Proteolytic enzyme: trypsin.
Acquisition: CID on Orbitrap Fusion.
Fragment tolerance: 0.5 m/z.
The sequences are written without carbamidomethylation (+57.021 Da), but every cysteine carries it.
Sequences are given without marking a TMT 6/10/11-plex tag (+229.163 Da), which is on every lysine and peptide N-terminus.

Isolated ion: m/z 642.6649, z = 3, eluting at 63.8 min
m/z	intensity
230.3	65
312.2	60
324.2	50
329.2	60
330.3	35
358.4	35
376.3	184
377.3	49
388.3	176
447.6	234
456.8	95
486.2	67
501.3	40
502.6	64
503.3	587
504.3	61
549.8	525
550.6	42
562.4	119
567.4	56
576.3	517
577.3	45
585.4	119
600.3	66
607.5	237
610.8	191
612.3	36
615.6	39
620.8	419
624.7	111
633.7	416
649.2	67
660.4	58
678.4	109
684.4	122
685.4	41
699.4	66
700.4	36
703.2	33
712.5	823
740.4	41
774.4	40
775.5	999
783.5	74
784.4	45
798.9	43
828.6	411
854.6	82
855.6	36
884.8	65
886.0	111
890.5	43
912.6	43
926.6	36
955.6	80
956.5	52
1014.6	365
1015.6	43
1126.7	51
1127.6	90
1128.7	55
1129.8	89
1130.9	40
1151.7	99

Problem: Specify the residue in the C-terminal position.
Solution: It is lysine (K).

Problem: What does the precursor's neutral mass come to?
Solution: 1924.973 Da, calculated as (m/z − 1.00728) × 3.

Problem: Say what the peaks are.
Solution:
- 358.4: y1-18
- 376.3: y1
- 377.3: y1 13C
- 388.3: b2
- 447.6: y2
- 456.8: y6^2
- 503.3: b3
- 504.3: b3 13C
- 549.8: y8^2
- 576.3: b9^2
- 600.3: b4
- 607.5: y3
- 624.7: b10^2
- 678.4: y4
- 712.5: y11^2
- 740.4: b12^2
- 775.5: y5
- 828.6: b6
- 912.6: y6
- 1014.6: b8
- 1015.6: b8 13C
- 1151.7: b9

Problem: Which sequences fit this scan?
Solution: TGDPLDGEHPACAK
Reliability: very strong, 99%
Alternative assignments: none

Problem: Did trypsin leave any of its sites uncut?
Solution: None were missed.

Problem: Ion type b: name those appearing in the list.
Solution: b2, b3, b4, b6, b8, b9, b10 and b12.

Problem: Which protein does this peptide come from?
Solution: E3 ubiquitin-protein ligase (PAPYR_3188, A0ABQ8UN07), residues 3836 to 3849.